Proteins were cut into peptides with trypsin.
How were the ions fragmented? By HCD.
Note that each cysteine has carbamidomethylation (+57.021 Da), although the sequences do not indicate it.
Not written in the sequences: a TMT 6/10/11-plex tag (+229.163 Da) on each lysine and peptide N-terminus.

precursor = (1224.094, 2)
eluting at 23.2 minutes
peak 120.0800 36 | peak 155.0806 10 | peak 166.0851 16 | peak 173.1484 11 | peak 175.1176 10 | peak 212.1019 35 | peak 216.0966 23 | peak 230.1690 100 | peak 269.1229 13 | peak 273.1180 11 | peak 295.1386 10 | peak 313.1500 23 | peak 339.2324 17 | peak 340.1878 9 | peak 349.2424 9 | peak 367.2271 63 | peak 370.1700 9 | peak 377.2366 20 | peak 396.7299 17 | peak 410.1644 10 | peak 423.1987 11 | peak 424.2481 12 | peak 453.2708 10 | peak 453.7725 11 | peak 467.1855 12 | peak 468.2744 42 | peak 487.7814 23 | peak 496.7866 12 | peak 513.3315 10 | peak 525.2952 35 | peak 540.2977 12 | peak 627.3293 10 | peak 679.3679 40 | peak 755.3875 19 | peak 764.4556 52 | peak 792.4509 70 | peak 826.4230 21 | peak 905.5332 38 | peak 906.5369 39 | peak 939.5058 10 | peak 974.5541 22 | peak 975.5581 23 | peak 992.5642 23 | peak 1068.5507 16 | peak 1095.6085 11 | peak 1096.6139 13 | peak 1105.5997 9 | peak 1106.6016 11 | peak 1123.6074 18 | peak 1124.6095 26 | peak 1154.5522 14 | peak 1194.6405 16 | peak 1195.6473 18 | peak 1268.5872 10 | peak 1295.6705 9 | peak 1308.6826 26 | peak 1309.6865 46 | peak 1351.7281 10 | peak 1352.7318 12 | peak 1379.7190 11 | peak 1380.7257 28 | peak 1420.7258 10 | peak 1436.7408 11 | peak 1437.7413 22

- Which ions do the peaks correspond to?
  166.0851 y1
313.1500 y2
367.2271 b1
468.2744 b2
525.2952 b3
679.3679 b5
792.4509 b6
905.5332 b7
992.5642 b8
1123.6074 b9
1194.6405 b10
1308.6826 b11
1379.7190 b12
1436.7408 b13
423.1987 y3-H2O
974.5541 b8-H2O
1105.5997 b9-H2O
339.2324 a1
764.4556 a6
1095.6085 a9
1351.7281 a12
212.1019 internal GPG
269.1229 internal GPN
273.1180 internal TNG
370.1700 internal GPNT
120.0800 imm(F)
230.1690 tag ion
906.5369 b7 M+1
975.5581 b8-H2O M+1
1096.6139 a9 M+1
1106.6016 b9-H2O M+1
1195.6473 b10 M+1
1352.7318 a12 M+1

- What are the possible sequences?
  HTGPGILSMANAGPNTNGSQFF (confidence 99%)

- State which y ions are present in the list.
  y1 and y2.

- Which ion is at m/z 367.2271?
  The peak at m/z 367.2271 comes from b1, that is, the first residue (H), charge 1+.

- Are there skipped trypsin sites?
  None present.

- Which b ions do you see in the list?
  b1, b2, b3, b5, b6, b7, b8, b9, b10, b11, b12 and b13.